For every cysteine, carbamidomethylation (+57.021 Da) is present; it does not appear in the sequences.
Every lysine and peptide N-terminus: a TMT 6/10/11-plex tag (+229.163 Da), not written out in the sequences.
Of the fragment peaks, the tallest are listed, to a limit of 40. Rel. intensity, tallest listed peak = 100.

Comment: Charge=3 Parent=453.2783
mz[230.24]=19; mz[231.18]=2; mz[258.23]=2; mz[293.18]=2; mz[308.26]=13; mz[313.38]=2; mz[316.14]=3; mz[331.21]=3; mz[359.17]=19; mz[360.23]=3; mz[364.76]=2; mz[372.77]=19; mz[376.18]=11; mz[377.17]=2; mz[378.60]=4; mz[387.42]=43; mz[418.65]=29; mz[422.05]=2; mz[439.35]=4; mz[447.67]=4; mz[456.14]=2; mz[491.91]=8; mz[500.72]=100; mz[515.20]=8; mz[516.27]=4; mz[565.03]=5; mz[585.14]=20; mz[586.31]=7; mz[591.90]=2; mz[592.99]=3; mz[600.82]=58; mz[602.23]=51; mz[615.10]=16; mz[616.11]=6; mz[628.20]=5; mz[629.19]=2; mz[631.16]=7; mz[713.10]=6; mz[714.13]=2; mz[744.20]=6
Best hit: ERAGLEPK - 0.50 / EPEQLRK - 0.20 / another sequence or form - 0.30
The fragments do not clearly separate these candidates.
Precursor neutral mass: 1356.813 Da
Peaks accounted for for the first candidate: 500.72 y7++, 602.23 y3, 359.17 b1, 376.18 y1, 515.20 b2, 516.27 b2 iso1, 360.23 b1 iso1, 331.21 a1, 377.17 y1 iso1, 258.23 b2++

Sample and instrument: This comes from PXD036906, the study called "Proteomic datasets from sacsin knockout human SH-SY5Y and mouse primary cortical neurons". The analysed material came from Mus musculus. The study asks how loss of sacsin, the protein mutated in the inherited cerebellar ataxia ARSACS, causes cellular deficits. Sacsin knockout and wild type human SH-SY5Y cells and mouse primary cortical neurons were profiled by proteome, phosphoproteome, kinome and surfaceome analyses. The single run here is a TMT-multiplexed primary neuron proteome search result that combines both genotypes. The enzyme used for digestion was trypsin. Fragmentation: CID. The fragment scans are low resolution (about ±0.5 m/z).